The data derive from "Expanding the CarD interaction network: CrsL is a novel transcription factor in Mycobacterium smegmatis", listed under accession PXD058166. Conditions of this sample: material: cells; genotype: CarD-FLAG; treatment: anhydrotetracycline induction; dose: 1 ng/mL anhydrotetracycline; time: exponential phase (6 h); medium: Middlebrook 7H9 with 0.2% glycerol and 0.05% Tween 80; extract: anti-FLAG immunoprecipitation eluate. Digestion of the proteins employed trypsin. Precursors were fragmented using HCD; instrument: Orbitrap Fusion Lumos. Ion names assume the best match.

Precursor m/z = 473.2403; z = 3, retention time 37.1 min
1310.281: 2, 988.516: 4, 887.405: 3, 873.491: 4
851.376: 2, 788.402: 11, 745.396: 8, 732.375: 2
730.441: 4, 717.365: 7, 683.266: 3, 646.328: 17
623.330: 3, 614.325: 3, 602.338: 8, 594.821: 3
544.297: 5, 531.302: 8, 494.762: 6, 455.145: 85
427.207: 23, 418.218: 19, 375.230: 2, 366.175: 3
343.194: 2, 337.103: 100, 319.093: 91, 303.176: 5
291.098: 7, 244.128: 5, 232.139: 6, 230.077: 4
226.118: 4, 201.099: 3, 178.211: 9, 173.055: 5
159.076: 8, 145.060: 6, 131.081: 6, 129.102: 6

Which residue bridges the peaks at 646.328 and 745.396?
The step is 99.068; valine (V) has residue mass 99.068 and matches it.

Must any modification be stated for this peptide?
None to report.

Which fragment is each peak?
145.06 a2 | 173.06 b2 | 201.10 y3-NH3^2+ | 230.08 b3 | 232.14 y2 | 343.19 VDK internal | 418.22 y3 | 494.76 y8^2+ | 531.30 y4 | 544.30 y9^2+ | 594.82 y10^2+ | 614.33 y11-H2O^2+ | 623.33 y11^2+ | 646.33 y5 | 745.40 y6 | 873.49 y7 | 887.41 b9 | 988.52 y8

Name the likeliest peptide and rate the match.
DGGTVDKVDIWGR (0.99)
Likely co-fragmented peptide: SAADWLAGR (2+, m/z 473.74): 159.08 b2 | 303.18 y3 | 602.34 y5 | 717.37 y6 | 788.40 y7